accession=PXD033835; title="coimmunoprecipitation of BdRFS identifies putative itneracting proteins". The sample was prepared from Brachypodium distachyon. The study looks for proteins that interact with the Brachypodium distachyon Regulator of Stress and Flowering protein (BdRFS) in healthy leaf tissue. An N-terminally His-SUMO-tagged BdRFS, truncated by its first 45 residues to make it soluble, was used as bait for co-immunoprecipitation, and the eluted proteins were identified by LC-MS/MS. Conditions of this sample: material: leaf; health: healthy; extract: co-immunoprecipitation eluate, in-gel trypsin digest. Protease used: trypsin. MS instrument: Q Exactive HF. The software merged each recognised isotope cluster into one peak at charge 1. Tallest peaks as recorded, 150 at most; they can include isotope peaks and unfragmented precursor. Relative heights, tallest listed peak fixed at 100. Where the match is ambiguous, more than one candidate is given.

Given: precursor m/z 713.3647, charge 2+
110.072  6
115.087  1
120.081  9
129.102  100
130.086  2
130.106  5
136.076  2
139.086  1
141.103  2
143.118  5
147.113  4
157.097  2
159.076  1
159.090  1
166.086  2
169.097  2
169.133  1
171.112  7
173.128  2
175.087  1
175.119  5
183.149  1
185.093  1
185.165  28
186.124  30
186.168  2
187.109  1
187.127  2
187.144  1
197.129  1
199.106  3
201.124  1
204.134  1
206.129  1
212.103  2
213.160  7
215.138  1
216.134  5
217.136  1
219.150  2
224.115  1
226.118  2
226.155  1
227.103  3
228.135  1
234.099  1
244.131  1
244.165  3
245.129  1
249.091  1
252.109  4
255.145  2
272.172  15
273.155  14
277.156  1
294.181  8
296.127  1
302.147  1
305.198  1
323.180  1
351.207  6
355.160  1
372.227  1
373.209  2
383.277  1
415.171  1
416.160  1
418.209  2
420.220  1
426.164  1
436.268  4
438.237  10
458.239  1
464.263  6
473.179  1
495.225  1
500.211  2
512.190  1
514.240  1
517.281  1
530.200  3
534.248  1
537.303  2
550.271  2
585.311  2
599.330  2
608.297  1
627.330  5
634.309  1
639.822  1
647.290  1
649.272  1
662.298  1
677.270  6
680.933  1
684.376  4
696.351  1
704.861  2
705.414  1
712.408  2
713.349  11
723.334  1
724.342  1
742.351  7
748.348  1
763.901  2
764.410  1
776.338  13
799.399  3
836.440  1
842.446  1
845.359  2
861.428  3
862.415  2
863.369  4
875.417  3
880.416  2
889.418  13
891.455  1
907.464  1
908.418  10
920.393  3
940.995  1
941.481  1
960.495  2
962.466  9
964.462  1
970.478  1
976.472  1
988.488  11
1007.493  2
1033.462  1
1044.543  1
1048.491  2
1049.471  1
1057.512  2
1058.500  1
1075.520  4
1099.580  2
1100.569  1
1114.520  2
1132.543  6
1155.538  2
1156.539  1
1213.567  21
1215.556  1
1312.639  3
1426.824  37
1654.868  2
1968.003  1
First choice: LVGGHYDFVSGKF
P(correct): 0.99
Modified residues: none; Formula: C68H96N16O18; Theoretical neutral mass: 1424.7089 Da; Intensity explained: 37%; Cleavages seen: 11 of 12; Peptide ends: one end was not made by the enzyme; Order taken from the database: none
Annotated peaks: 110.072 immonium H, 120.081 immonium F, 136.076 immonium Y, 166.086 y1+, 185.165 a2+, 186.168 a2+ 13C, 213.160 b2+, 226.118 internal-VSG-H2O, 244.131 internal-VSG, 252.109 internal-GGH, 255.145 internal-SGK-H2O, 273.155 internal-SGK, 277.156 y2-NH3+, 294.181 y2+, 351.207 y3+, 372.227 internal-VSGK, 415.171 internal-GGHY, 416.160 internal-HYD, 420.220 y4-H2O+, 426.164 internal-YDF, 436.268 a5+, 438.237 y4+, 464.263 b5+, 473.179 internal-GHYD, 537.303 y5+, 550.271 y9++, 599.330 a6+, 627.330 b6+, 684.376 y6+, 724.342 b7-H2O+, 742.351 b7+, 799.399 y7+, 861.428 a8+, 889.418 b8+, 960.495 a9+, 962.466 y8+, 970.478 b9-H2O+, 988.488 b9+, 1057.512 b10-H2O+, 1075.520 b10+, 1114.520 b11-H2O+, 1132.543 b11+, 1213.567 y11+, 1312.639 y12+